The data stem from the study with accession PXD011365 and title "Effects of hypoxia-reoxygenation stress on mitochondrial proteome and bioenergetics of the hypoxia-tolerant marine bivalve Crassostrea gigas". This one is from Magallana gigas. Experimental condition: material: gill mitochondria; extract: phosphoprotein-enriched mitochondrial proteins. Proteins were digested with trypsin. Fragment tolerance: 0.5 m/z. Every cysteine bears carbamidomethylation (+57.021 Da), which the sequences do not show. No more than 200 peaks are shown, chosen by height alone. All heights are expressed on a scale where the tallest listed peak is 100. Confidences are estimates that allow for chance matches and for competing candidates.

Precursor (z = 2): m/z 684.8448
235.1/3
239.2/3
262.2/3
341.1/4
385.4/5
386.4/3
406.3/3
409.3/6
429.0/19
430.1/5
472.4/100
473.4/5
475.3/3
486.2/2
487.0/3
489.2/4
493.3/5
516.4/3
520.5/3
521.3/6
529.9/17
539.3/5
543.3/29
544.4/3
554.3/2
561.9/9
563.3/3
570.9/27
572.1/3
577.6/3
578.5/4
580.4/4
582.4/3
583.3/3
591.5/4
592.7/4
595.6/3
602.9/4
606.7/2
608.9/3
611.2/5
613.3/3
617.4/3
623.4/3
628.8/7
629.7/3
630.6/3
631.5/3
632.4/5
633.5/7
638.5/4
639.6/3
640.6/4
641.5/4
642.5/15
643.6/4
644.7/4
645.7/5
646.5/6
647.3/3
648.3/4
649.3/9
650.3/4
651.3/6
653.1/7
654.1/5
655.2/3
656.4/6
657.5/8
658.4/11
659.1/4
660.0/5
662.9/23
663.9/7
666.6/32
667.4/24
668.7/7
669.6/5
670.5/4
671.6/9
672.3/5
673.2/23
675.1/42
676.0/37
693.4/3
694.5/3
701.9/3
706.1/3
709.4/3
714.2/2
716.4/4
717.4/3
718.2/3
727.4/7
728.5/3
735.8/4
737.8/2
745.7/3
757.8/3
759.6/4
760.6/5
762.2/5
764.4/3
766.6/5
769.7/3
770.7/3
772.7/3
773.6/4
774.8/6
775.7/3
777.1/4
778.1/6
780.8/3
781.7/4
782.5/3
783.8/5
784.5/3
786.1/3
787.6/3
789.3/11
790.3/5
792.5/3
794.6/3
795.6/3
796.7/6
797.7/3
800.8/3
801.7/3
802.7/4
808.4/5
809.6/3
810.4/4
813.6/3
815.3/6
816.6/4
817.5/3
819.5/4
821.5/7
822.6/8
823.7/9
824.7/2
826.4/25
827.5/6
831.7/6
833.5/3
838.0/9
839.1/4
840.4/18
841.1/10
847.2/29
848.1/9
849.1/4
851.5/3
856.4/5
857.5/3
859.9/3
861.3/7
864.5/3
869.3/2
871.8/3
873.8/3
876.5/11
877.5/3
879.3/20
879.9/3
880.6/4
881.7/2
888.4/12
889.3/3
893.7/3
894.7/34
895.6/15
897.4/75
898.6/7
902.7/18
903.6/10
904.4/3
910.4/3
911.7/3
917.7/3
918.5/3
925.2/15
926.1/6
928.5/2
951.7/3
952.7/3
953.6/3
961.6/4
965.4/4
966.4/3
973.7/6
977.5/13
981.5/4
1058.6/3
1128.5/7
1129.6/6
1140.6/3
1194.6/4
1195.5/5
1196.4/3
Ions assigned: y4 472.4, y5 +A 543.3, y6 +V 642.5, y8 +SM(+15.99) 876.5, y9 +T 977.5, y10 +Y 1140.6, y10^2+ 570.9, b4 493.3, b5 +S 580.4, b7 +M(+15.99)V 826.4, b8 +A 897.4, b11 +PSL 1194.6, y10-18^2+ 561.9, b7-18 808.4, b8-18 879.3, y4 isotope 473.4, y5 isotope 544.4, y6 isotope 643.6, b7-18 isotope 809.6, b7 isotope 827.5, y8 isotope 877.5
Candidate: DLYTSM(+15.99)VAPSLR 0.99
Matched intensity: 26%; Measured neutral mass: 1367.675 Da; Order not shown by the fragments: D1-L2, P9-L11